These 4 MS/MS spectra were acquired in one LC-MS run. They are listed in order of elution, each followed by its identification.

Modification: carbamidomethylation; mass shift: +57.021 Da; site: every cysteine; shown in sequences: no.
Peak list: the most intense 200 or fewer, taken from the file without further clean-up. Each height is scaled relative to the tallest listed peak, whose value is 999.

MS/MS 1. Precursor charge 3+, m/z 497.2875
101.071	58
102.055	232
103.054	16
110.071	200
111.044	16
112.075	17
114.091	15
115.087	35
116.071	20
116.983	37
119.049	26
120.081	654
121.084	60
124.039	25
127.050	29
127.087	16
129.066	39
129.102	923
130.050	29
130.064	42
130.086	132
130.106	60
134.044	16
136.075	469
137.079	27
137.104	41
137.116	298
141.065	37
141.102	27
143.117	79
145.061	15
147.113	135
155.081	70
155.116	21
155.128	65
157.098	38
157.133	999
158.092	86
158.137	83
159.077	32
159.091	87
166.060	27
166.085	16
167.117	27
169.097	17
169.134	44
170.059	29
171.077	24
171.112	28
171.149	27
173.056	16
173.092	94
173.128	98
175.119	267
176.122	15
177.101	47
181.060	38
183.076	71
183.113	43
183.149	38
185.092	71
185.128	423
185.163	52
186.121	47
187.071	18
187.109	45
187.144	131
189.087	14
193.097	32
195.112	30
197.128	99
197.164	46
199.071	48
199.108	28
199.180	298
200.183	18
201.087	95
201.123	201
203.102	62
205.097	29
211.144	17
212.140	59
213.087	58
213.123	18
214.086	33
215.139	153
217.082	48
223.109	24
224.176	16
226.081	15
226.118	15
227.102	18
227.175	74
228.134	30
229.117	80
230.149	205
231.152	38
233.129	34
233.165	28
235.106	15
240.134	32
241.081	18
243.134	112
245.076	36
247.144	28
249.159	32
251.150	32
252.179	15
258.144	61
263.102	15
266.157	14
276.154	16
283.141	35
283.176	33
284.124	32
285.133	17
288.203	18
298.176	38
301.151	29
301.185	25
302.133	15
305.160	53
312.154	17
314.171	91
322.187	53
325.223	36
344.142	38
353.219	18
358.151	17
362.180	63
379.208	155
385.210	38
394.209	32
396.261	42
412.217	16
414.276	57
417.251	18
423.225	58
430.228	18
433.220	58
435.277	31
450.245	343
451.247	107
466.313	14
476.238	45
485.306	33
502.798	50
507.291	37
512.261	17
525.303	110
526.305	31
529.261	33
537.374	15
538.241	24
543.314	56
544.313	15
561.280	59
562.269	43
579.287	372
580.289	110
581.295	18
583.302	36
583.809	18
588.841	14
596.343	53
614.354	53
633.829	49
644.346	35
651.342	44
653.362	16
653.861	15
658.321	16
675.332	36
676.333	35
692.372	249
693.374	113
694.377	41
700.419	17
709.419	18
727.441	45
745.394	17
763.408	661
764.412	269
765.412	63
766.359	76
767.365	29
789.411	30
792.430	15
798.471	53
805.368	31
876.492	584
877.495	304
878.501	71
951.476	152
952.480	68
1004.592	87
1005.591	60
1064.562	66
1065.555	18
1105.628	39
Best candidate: ALEATKLAIEAGFR
Confidence: 99%
Identified fragments:
internal AG-CO: 101.071
imm E: 102.055
imm F: 120.081
imm F iso1: 121.084
internal AG: 129.066
internal AT-H2O: 155.081
a2: 157.133
y1-NH3: 158.092
a2 iso1: 158.137
b2-H2O: 167.117
internal AT: 173.092
y1: 175.119
y1 iso1: 176.122
internal GF-CO: 177.101
internal EA-H2O: 183.076
b2: 185.128
internal EA: 201.087
internal GF: 205.097
internal TK-H2O: 212.140
internal LE-CO: 215.139
internal TK: 230.149
internal TK iso1: 231.152
internal LE: 243.134
internal ATK-H2O: 283.176
internal EAT-H2O: 284.124
internal ATK: 301.185
internal EAT: 302.133
y2-NH3: 305.160
b3: 314.171
y2: 322.187
y3-NH3: 362.180
y3: 379.208
b4: 385.210
internal EATK: 430.228
y4-NH3: 433.220
y4: 450.245
y4 iso1: 451.247
y9++: 502.798
y5-H2O: 561.280
y5: 579.287
y5 iso1: 580.289
y5 iso2: 581.295
y11++: 588.841
b6-H2O: 596.343
b6: 614.354
y12++: 653.362
y12++ iso1: 653.861
y6: 692.372
y6 iso1: 693.374
y6 iso2: 694.377
b7-H2O: 709.419
y7-H2O: 745.394
y7: 763.408
y7 iso1: 764.412
y7 iso2: 765.412
b8: 798.471
y8: 876.492
y8 iso1: 877.495
y8 iso2: 878.501
y9: 1004.592
y9 iso1: 1005.591
y10: 1105.628

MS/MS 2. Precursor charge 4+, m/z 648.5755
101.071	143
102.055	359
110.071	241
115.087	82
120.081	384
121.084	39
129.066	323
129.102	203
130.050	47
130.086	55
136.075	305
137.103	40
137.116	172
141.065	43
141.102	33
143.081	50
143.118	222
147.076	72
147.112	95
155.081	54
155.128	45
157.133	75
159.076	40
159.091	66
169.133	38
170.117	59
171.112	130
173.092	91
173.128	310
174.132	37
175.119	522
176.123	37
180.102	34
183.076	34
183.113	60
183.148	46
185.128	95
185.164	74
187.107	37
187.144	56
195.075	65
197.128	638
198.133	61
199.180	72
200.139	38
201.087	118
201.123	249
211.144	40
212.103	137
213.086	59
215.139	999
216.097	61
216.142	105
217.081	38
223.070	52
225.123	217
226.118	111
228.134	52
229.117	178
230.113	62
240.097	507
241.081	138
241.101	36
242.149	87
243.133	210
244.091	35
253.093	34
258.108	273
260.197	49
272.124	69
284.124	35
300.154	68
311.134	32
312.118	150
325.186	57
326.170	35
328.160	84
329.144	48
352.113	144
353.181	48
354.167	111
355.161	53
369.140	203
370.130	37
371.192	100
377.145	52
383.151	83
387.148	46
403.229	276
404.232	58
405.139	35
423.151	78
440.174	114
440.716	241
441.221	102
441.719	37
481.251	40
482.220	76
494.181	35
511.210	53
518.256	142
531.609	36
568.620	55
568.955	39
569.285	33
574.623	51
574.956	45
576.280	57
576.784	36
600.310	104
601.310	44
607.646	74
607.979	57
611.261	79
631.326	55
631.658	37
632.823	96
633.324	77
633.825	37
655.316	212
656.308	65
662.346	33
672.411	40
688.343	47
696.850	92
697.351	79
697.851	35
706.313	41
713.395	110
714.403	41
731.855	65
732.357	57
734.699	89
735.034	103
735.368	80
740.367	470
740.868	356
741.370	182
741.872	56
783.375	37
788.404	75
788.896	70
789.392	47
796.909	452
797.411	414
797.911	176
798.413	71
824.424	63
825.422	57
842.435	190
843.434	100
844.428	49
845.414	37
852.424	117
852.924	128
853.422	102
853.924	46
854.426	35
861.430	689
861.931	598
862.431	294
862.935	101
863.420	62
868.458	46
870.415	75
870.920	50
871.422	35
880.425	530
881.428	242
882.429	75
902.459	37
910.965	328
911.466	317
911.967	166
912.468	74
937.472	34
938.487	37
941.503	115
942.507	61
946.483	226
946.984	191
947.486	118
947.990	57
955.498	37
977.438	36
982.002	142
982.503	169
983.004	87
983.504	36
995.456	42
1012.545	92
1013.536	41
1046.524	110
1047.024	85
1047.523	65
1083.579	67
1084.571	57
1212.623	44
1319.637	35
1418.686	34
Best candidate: EIEQEAAVELSQLRDPQHDLDR
Confidence: 90%
Identified fragments:
imm Q: 101.071
a1: 102.055
imm H: 110.071
internal AA-CO: 115.087
internal AA: 143.081
internal AV-CO: 143.118
internal AV: 171.112
internal EA-CO: 173.092
internal LS-CO: 173.128
internal LS-CO iso1: 174.132
y1: 175.119
y1 iso1: 176.123
internal EA-H2O: 183.076
internal LS-H2O: 183.113
internal EA: 201.087
internal LS: 201.123
internal DP: 213.086
a2: 215.139
internal SQ: 216.097
a2 iso1: 216.142
b2-H2O: 225.123
internal PQ: 226.118
internal VE: 229.117
internal EQ-CO: 230.113
internal EQ-H2O: 240.097
internal EQ-H2O iso1: 241.101
internal QL: 242.149
b2: 243.133
internal HD: 253.093
internal EQ: 258.108
internal EAA: 272.124
internal AVE: 300.154
internal QEA-H2O: 311.134
y5++: 328.160
internal QEA: 329.144
internal IEQ-H2O: 353.181
b3-H2O: 354.167
internal EQE-H2O: 369.140
internal IEQ: 371.192
internal EQE: 387.148
y3: 403.229
y3 iso1: 404.232
y7++: 440.716
y7++ iso1: 441.221
b4-H2O: 482.220
y4: 518.256
y13+++: 531.609
y14+++: 574.623
y14+++ iso1: 574.956
y9++: 576.280
y9++ iso1: 576.784
y15+++: 607.646
y15+++ iso1: 607.979
b5-H2O: 611.261
y16+++: 631.326
y16+++ iso1: 631.658
y10++: 632.823
y10++ iso1: 633.324
y10++ iso2: 633.825
y5: 655.316
y11-NH3++: 688.343
y11++: 696.850
y11++ iso1: 697.351
y11++ iso2: 697.851
internal PQHDLD: 706.313
y12-NH3++: 731.855
y12-NH3++ iso1: 732.357
y12++: 740.367
y12++ iso1: 740.868
y12++ iso2: 741.370
y12++ iso3: 741.872
y6: 783.375
y13-NH3++: 788.404
y13++: 796.909
y13++ iso1: 797.411
y13++ iso2: 797.911
y13++ iso3: 798.413
y14++: 861.430
y14++ iso1: 861.931
y14++ iso2: 862.431
y14++ iso3: 862.935
b8: 870.415
b8 iso1: 871.422
y7: 880.425
y7 iso1: 881.428
y7 iso2: 882.429
y15-NH3++: 902.459
y15++: 910.965
y15++ iso1: 911.466
y15++ iso2: 911.967
y15++ iso3: 912.468
y16-H2O++: 937.472
y16++: 946.483
y16++ iso1: 946.984
y16++ iso2: 947.486
y16++ iso3: 947.990
y8-H2O: 977.438
y17++: 982.002
y17++ iso1: 982.503
y17++ iso2: 983.004
y17++ iso3: 983.504
y8: 995.456
y18++: 1046.524
y18++ iso1: 1047.024
y18++ iso2: 1047.523

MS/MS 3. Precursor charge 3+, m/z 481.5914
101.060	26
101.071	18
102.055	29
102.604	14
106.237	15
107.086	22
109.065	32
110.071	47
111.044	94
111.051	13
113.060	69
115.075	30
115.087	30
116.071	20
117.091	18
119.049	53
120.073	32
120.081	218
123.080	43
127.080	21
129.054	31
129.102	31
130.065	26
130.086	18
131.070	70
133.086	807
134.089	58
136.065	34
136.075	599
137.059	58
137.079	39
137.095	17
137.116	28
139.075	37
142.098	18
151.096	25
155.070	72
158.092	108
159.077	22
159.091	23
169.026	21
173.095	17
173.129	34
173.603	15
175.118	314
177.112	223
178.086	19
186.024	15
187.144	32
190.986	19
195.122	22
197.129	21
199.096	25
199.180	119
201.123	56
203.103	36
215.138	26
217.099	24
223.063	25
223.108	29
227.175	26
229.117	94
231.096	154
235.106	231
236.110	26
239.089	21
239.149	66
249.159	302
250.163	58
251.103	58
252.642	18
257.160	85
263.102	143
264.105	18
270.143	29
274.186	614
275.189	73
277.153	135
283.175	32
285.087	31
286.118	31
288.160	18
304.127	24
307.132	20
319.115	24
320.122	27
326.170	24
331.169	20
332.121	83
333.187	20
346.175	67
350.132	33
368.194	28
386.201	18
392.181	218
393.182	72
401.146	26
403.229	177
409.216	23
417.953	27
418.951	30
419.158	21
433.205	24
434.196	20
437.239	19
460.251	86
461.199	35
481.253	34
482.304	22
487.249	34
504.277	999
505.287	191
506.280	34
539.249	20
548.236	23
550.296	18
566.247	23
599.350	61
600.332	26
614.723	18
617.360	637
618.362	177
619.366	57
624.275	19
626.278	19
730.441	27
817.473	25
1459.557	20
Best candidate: YLDFSSIITEVR
Confidence: 99%
Identified fragments:
imm E: 102.055
imm F: 120.081
imm Y: 136.075
imm Y iso1: 137.079
y1-NH3: 158.092
internal SI-CO: 173.129
y1: 175.118
internal IT-CO: 187.144
internal IT-H2O: 197.129
internal II-CO: 199.180
internal SI: 201.123
internal TE-CO: 203.103
internal IT: 215.138
internal II: 227.175
internal LD: 229.117
internal TE: 231.096
internal FS: 235.106
internal FS iso1: 236.110
a2: 249.159
a2 iso1: 250.163
y4++: 252.642
y2-NH3: 257.160
internal DF: 263.102
internal DF iso1: 264.105
y2: 274.186
y2 iso1: 275.189
b2: 277.153
internal DFS-H2O: 332.121
internal DFS: 350.132
y3-NH3: 386.201
b3: 392.181
b3 iso1: 393.182
y3: 403.229
y4-NH3: 487.249
y4: 504.277
b4: 539.249
y5-H2O: 599.350
y5-NH3: 600.332
y5: 617.360
y5 iso1: 618.362
y5 iso2: 619.366
b5: 626.278
y6: 730.441
y7: 817.473

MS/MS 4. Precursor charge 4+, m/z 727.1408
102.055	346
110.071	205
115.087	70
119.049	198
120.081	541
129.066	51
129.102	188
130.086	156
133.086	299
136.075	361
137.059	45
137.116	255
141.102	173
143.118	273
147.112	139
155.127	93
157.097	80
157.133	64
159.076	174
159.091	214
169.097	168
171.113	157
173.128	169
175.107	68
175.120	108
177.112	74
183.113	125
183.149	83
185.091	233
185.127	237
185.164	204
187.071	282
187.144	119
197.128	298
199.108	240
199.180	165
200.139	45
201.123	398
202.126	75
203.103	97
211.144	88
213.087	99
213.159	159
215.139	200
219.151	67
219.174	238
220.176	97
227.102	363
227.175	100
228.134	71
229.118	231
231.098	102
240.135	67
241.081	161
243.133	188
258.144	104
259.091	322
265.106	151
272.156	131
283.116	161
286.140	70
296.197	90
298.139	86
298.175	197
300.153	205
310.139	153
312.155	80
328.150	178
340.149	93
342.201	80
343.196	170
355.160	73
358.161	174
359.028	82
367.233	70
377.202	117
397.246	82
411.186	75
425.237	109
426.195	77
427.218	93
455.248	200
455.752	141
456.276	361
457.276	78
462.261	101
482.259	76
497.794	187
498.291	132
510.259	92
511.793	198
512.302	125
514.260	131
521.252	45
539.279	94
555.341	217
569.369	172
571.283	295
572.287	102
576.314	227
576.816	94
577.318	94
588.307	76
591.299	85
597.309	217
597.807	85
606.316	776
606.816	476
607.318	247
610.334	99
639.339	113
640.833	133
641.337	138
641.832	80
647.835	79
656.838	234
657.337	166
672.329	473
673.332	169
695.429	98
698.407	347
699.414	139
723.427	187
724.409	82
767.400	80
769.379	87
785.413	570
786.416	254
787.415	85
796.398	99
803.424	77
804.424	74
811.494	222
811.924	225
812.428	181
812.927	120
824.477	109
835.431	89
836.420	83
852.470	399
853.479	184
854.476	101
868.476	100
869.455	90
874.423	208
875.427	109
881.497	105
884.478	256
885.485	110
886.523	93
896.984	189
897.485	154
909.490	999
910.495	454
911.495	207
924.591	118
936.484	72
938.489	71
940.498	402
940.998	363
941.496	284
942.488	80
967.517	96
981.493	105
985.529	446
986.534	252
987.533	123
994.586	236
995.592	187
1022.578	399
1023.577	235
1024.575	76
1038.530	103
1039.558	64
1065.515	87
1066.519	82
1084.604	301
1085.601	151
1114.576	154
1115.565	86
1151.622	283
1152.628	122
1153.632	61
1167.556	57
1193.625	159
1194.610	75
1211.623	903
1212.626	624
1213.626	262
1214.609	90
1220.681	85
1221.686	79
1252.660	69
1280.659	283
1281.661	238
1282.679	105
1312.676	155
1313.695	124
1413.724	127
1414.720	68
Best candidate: LWRVPAEGLEEVLTTPETVLTGHTEK
Confidence: 99%
Identified fragments:
imm E: 102.055
imm H: 110.071
y1-H2O: 129.102
y1-NH3: 130.086
internal PA-CO: 141.102
internal GL-CO: 143.118
y1: 147.112
internal TG: 159.076
imm W: 159.091
internal PA: 169.097
internal GL: 171.113
internal TV-CO: 173.128
internal TT-CO: 175.107
internal TV-H2O: 183.113
internal TT-H2O: 185.091
internal VL-CO: 185.164
internal EG: 187.071
internal LT-CO: 187.144
internal VP: 197.128
internal TP: 199.108
internal TV: 201.123
internal TV iso1: 202.126
internal TT: 203.103
internal ET-H2O: 213.087
internal VL: 213.159
internal LT: 215.139
internal PE: 227.102
internal EV: 229.118
internal ET: 231.098
internal EE-H2O: 241.081
internal LE: 243.133
y2-H2O: 258.144
internal EE: 259.091
internal PAE: 298.139
internal EGL: 300.153
internal TPE-H2O: 310.139
internal TPE: 328.150
internal EEV-H2O: 340.149
internal EVL: 342.201
internal PAEG: 355.160
internal EEV: 358.161
y3: 377.202
internal PETV: 427.218
b8++: 455.248
b8++ iso1: 455.752
b3: 456.276
b3 iso1: 457.276
b9++: 511.793
y4: 514.260
b4: 555.341
y5: 571.283
y5 iso1: 572.287
b10++: 576.314
b10++ iso1: 576.816
b10++ iso2: 577.318
y11-H2O++: 597.309
y11-H2O++ iso1: 597.807
y11++: 606.316
y11++ iso1: 606.816
y11++ iso2: 607.318
b11++: 640.833
b11++ iso1: 641.337
y12-H2O++: 647.835
y12++: 656.838
y12++ iso1: 657.337
y6: 672.329
y6 iso1: 673.332
a6: 695.429
b6: 723.427
y7-H2O: 767.400
y7: 785.413
y7 iso1: 786.416
y7 iso2: 787.415
a7: 824.477
b7: 852.470
b7 iso1: 853.479
b7 iso2: 854.476
y24+++: 869.455
a8: 881.497
y8: 884.478
y8 iso1: 885.485
b8: 909.490
b8 iso1: 910.495
b8 iso2: 911.495
y9-H2O: 967.517
y9: 985.529
y9 iso1: 986.534
y9 iso2: 987.533
a9: 994.586
a9 iso1: 995.592
b9: 1022.578
b9 iso1: 1023.577
b9 iso2: 1024.575
y10: 1114.576
b10: 1151.622
b10 iso1: 1152.628
b10 iso2: 1153.632
y11-H2O: 1193.625
y11-NH3: 1194.610
y11: 1211.623
y11 iso1: 1212.626
y11 iso2: 1213.626
a11: 1252.660
b11: 1280.659
b11 iso1: 1281.661
y12: 1312.676
y13: 1413.724
y13 iso1: 1414.720

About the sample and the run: The sample was taken from Homo sapiens. Sample conditions: material: breast tumour tissue (FFPE) spiked with super-SILAC mix. The protease used was trypsin. The experiment used HCD for fragmentation.